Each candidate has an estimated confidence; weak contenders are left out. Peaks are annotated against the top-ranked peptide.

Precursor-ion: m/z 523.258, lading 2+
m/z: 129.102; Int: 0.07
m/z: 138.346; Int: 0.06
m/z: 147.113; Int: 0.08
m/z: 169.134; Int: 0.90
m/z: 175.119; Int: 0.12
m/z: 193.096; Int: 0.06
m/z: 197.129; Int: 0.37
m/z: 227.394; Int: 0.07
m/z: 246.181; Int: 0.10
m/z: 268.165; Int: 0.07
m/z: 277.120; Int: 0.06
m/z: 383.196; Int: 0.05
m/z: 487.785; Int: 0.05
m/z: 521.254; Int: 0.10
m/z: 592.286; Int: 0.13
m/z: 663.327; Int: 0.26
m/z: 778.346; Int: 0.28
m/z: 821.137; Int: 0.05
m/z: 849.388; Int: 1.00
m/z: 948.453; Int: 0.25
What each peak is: 175.119 [y1 +R], 521.254 [y4 +SMQ], 592.286 [y5 +A], 663.327 [y6 +A], 778.346 [y7 +D], 849.388 [y8 +A], 948.453 [y9 +V], 197.129 [b2 +PV], 268.165 [b3 +A], 383.196 [b4 +D], 169.134 [a2]
Matches:
1. PVADAASMQR (prob. 99%)
Modified residues: none | Explained intensity: 85% | Protein match: Outer membrane protein assembly factor BamC (bamC, P0A903) | Position in protein: 187-196 | Taxon: Escherichia coli | Neutral mass: 1044.501 Da | Residues whose order the peaks leave open: S7-Q9

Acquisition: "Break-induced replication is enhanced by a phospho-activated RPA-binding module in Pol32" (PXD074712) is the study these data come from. Organisms in this study: Escherichia coli and Saccharomyces cerevisiae. Conditions of this sample: material: recombinant Trx-Pol32 RBM (aa 248-264) fusion protein expressed in E. coli; treatment: in vitro kinase reaction with TAP-tagged Rim11. Enzymatic digestion was performed using trypsin. Run on Orbitrap Exploris 480, fragmented with HCD.